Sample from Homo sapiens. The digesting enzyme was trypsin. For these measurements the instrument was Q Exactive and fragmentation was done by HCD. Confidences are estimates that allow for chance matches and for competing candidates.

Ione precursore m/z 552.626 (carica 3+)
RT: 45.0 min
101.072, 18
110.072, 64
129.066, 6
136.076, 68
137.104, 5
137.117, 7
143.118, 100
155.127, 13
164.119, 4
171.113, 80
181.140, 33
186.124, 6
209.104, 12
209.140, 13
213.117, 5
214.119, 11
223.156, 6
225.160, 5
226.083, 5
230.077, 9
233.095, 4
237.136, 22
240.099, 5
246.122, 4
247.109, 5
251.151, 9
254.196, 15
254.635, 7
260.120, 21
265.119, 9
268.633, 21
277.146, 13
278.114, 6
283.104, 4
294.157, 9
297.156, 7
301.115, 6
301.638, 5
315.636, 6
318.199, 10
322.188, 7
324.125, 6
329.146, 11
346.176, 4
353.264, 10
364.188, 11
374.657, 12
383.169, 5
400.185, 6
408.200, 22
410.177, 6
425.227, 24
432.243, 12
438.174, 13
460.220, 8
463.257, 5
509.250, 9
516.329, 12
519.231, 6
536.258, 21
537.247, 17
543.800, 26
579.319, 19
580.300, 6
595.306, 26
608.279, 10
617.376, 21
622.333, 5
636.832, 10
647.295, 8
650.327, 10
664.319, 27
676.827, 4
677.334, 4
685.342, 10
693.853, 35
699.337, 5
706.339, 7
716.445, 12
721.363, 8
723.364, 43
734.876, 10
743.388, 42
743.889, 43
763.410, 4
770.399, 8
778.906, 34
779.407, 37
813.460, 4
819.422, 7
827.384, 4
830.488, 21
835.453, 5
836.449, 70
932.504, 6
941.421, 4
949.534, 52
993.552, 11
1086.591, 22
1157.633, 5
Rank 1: VAVNDAHLLQYNHR[+6.0201]
Conf.: 90%
Other possibilities: n/a
Modifications: a heavy SILAC label on R14; Elemental formula: C66[13C]6H112N24O21; Intensity explained: 64%; Bonds covered: 13 of 13; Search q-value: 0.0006; Protein: Galectin-3 (LGALS3, P17931); Residues: 211-224; Species: Homo sapiens; Neutral mass: 1654.856 Da
Fragment annotation: 143.118 [a2], 171.113 [b2], 836.449 [y6], 136.076 [immonium Y], 110.072 [immonium H], 949.534 [y7], 723.364 [y5], 743.889 [y12^2 iso1], 743.388 [y12^2], 779.407 [y13^2 iso1], 693.853 [y11^2], 778.906 [y13^2], 181.140 [y1], 595.306 [y4], 543.800 [y8^2], 1086.591 [y8], 579.319 [y9^2], 101.072 [immonium Q], 438.174 [NDAH internal], 432.243 [y3], 209.104 [AH internal], 329.146 [VND internal], 214.119 [VN internal], 318.199 [y2], 685.342 [y11-NH3^2], 734.876 [y12-NH3^2], 636.832 [y10^2], 251.151 [HL internal], 230.077 [ND internal], 770.399 [y13-NH3^2], 322.188 [AHL internal], 706.339 [y5-NH3], 819.422 [y6-NH3], 400.185 [AVND internal], 223.156 [HL-CO internal], 186.124 [VN-CO internal], 278.114 [YN internal], 932.504 [y7-NH3], 301.115 [NDA internal], 1157.633 [y9]